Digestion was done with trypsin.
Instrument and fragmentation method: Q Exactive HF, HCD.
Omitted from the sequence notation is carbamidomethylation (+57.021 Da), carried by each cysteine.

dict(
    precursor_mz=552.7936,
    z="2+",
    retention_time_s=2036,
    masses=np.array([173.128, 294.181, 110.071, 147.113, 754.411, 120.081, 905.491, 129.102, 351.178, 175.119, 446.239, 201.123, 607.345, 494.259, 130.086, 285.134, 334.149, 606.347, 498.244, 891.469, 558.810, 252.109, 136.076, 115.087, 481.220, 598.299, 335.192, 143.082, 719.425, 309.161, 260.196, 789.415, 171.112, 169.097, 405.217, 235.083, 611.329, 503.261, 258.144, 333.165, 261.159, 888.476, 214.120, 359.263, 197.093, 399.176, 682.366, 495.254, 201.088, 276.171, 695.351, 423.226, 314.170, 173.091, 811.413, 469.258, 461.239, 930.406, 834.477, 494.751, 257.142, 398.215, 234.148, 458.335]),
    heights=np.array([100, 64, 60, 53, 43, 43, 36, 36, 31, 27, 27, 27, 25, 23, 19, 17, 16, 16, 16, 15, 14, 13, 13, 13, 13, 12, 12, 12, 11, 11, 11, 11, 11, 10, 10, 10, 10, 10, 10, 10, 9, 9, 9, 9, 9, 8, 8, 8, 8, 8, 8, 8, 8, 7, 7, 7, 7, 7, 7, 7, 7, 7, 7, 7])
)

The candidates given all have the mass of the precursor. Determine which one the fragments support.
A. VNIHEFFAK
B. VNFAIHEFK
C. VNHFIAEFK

The answer is VNHFIAEFK, option C.

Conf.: secure
Annotation:
110.071,imm H
120.081,imm F
129.102,y1-H2O+
130.086,y1-NH3+
147.113,y1+
173.091,int(AE-CO)
197.093,b2-NH3+
201.088,int(AE)
214.120,b2+
252.109,int(NH)
257.142,int(HF-CO)
261.159,int(FI)
276.171,y2-H2O+
285.134,int(HF)
294.181,y2+
314.170,int(IAE)
333.165,b3-H2O+
334.149,b3-NH3+
351.178,b3+
398.215,int(HFI)
399.176,int(NHF)
405.217,y3-H2O+
423.226,y3+
446.239,y7++
461.239,int(FIAE)
469.258,int(HFIA)
481.220,b4-NH3+
494.259,y4+
494.751,y8-NH3++
495.254,y8-NH3++ M+1
498.244,b4+
503.261,y8++
607.345,y5+
611.329,b5+
682.366,b6+
754.411,y6+
811.413,b7+
891.469,y7+